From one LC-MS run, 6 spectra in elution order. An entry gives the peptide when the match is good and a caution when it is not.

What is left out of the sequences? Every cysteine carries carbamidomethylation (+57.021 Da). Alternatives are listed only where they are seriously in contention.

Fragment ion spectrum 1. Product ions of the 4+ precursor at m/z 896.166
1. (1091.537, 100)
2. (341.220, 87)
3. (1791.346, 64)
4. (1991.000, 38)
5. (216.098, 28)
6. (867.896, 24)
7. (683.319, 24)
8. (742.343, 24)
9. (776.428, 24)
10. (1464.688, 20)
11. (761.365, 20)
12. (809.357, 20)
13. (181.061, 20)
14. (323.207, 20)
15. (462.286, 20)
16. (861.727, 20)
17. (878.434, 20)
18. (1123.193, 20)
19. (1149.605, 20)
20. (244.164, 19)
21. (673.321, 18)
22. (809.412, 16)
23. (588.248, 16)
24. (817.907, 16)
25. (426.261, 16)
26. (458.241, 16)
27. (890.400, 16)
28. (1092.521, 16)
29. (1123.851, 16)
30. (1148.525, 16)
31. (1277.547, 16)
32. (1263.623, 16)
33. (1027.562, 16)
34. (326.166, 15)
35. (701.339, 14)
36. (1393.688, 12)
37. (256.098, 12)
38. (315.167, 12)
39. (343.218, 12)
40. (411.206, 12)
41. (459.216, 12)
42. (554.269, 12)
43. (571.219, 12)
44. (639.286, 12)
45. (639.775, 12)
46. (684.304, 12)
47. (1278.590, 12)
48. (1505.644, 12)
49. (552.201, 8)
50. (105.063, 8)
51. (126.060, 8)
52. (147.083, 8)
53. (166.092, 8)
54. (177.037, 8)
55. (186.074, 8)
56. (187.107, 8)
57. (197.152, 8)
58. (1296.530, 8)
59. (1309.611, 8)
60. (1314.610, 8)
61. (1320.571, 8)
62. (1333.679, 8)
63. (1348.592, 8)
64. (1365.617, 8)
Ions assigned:
y2+ +PK 244.164
y3+ +P 341.220
y11+ 1149.605
y12+ +N 1263.623
y14++ +EE 761.365
y15++ +L 817.907
y19+ 1991.000
b2+ +SQ 216.098
b3+ +V 315.167
b6+ +DSR 673.321
y3-H2O+ 323.207
y25-NH3++ 1314.610
b7-H3PO4+ 742.343
b13-H3PO4+ 1365.617
b13-H3PO4++ 683.319
Candidates, best first: {"SQVDSRS(ph)PPNEDAQSVAVLEENPTGHSETVPPK": "80%", "SQVDS(ph)RSPPNEDAQSVAVLEENPTGHSETVPPK": "10%"}
Precursor neutral mass: 3580.635 Da

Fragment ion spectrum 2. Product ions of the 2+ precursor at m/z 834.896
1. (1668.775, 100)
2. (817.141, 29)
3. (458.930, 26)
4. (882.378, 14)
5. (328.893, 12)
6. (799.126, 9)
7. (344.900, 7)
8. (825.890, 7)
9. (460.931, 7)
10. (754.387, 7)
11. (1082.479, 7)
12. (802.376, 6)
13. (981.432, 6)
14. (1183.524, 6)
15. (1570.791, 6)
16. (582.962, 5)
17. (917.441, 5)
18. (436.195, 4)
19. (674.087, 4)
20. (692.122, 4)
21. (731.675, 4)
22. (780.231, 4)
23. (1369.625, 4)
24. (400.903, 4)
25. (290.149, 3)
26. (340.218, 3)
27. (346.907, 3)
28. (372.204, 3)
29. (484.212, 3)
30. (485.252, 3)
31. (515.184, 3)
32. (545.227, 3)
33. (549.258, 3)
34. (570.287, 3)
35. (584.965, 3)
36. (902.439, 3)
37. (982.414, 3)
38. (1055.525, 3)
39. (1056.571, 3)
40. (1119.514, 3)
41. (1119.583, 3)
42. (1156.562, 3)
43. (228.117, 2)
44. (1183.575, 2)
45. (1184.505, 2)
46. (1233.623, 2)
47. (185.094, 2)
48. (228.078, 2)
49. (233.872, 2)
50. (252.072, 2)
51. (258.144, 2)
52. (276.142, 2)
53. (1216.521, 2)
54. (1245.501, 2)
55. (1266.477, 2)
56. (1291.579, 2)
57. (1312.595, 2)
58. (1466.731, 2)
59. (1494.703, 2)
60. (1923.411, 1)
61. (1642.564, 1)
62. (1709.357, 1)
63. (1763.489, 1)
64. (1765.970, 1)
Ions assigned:
y4+ 436.195
y8+ 882.378
y9+ +V 981.432
y10+ +T 1082.479
y11+ +T 1183.524
y12+ +E 1312.595
y13+ +G 1369.625
b9+ 902.439
b12+ +M(ox)AI 1233.623
b15+ +GGM(ox) 1494.703
prec-H2O++ 825.890
Candidates, best first: {"VSLGETTVDM(ox)AIGGM(ox)R": "90%"}
Bonds covered: 9 of 15
Precursor neutral mass: 1667.777 Da

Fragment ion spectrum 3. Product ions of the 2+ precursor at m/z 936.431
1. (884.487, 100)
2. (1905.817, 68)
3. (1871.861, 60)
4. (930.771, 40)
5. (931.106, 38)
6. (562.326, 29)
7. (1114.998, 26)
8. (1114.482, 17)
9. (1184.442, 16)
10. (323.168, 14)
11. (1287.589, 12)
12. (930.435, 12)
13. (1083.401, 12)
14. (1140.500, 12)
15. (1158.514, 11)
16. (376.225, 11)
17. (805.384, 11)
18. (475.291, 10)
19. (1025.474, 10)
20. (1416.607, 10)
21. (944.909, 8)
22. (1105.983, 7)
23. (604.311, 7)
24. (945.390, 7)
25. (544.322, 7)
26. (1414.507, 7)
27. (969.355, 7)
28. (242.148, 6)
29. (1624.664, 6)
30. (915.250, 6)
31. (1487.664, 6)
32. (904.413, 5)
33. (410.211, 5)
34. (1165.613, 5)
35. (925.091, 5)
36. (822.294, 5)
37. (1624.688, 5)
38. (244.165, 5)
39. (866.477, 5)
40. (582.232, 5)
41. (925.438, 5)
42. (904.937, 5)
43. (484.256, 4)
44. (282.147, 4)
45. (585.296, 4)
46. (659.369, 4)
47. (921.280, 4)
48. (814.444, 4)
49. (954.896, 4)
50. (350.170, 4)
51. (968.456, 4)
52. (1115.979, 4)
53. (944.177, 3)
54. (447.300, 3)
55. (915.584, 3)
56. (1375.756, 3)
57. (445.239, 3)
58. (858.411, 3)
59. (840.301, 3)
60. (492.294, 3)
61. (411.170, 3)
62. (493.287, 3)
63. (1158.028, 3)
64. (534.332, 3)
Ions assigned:
y7+ 805.384
y8+ +Y 968.456
y9+ +G 1025.474
y10+ +D 1140.500
y11+ +F 1287.589
y12+ +E 1416.607
y13+ +A 1487.664
b6+ 585.296
b9+ +FDG 904.413
prec+ 1871.861
Candidates, best first: {"ELAAAEFDGYSDDELVK": "90%"}
Bonds covered: 7 of 16
Precursor neutral mass: 1870.847 Da

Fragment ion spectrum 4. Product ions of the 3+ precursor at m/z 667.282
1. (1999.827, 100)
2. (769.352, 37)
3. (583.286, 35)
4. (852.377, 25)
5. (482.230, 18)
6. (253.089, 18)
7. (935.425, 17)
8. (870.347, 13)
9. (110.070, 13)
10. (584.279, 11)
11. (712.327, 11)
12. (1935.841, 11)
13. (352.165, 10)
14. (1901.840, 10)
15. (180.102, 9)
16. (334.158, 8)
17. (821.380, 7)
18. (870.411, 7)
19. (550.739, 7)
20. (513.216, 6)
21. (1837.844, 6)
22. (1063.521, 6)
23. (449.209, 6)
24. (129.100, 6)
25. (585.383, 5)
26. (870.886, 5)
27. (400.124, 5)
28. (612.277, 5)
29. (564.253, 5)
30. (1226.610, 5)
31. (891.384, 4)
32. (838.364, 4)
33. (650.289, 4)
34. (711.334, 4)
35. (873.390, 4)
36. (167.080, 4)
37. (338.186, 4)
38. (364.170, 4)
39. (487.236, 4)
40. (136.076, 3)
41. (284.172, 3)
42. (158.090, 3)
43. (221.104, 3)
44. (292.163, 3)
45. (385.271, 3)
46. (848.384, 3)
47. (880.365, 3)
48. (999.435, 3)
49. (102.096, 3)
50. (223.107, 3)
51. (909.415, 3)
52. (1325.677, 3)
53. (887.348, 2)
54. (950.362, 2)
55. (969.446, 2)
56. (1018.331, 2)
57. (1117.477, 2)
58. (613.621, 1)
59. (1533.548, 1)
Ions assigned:
y2+ +YR 338.186
y4+ +GS 482.230
y5+ +T 583.286
y6+ +E 712.327
y7+ +G 769.352
y8+ +T(ph) 950.362
y14++ 870.347
b4+ 513.216
b5+ +V 612.277
y1-NH3+ 158.090
y8-H3PO4+ 852.377
y9-H3PO4+ 999.435
y10-H3PO4++ 564.253
y14-H3PO4++ 821.380
y14-CH4SO++ 838.364
prec+ 1999.827
int(HDV) 352.165
H immonium 110.070
Y immonium 136.076
Candidates, best first: {"LM(ox)HDVYKM(ox)T(ph)GETGSYR": "98%"}
Bonds covered: 9 of 15
Precursor neutral mass: 1998.824 Da

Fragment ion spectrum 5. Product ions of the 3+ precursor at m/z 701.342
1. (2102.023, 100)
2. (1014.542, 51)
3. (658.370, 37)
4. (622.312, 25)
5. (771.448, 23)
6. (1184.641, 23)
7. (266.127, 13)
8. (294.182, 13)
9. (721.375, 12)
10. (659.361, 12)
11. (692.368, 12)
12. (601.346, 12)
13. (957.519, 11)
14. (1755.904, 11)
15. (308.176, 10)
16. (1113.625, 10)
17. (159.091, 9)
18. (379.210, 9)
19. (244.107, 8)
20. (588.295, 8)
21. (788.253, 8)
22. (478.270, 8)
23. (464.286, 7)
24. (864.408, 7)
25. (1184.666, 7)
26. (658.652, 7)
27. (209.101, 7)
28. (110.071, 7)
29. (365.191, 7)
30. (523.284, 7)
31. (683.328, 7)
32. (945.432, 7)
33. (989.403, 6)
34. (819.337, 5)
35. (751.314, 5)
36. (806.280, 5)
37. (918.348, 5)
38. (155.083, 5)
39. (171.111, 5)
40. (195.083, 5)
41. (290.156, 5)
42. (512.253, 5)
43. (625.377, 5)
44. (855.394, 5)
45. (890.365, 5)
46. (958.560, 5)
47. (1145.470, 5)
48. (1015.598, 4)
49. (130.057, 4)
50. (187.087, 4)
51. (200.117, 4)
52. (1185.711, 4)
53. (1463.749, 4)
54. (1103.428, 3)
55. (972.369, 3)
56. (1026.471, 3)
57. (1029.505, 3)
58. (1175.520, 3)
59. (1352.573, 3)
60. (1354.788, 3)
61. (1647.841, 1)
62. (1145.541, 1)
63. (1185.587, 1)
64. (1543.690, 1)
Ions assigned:
y2+ +FK 294.182
y4+ +AV 464.286
y5+ +H 601.346
y6+ +G 658.370
y7+ +L 771.448
y8+ +W 957.519
y9+ +G 1014.542
y10+ +V 1113.625
y11+ +A 1184.666
y13+ +GI 1354.788
y17+ 1755.904
b10+ 918.348
b11+ +A 989.403
b13+ +VG 1145.470
b18++ 855.394
b9-NH3+ 788.253
b11-NH3+ 972.369
a10+ 890.365
prec+ 2102.023
int(GHA) 266.127
int(LGHA) 379.210
H immonium 110.071
W immonium 159.091
Candidates, best first: {"AGAM(ox)DNGDGIAVGWLGHAVFK": "99%"}
Bonds covered: 12 of 20
Precursor neutral mass: 2101.004 Da

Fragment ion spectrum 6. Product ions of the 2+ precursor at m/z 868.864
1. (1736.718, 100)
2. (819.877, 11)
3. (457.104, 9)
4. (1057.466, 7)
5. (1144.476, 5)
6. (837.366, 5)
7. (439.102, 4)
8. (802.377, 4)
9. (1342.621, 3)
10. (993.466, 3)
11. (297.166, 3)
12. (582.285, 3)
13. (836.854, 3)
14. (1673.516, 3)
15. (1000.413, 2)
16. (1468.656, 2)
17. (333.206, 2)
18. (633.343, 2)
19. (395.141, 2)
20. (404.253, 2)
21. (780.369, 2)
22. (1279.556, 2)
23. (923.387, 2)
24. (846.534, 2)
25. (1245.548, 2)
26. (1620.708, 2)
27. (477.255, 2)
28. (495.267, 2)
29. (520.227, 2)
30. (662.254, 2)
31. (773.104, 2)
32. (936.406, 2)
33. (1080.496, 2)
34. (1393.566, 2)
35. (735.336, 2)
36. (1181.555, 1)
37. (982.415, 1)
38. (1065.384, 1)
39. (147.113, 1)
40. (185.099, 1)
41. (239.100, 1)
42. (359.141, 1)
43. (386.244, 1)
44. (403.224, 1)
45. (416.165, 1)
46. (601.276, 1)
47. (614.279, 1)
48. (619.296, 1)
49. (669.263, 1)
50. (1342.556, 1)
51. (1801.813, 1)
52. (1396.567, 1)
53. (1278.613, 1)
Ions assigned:
y1+ +K 147.113
y4+ +ASV 404.253
y10+ 1057.466
y12+ +TS 1245.548
y4-H2O+ 386.244
y10-CH4SO+ 993.466
y10-H2O++ 520.227
y11-CH4SO+ 1080.496
y12-CH4SO+ 1181.555
y15-H3PO4+ 1468.656
b7-H3PO4+ 582.285
b7-H2O+ 662.254
b9-H3PO4+ 802.377
b15-H3PO4+ 1393.566
prec-H3PO4++ 819.877
prec+ 1736.718
Candidates, best first: {"GLGS(ph)PTSGYGM(ox)NDASVK": "99%"}
Bonds covered: 4 of 16
Precursor neutral mass: 1735.713 Da

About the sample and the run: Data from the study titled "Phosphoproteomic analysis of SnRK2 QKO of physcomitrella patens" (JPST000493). Digested with trypsin. Instrument: TripleTOF 5600.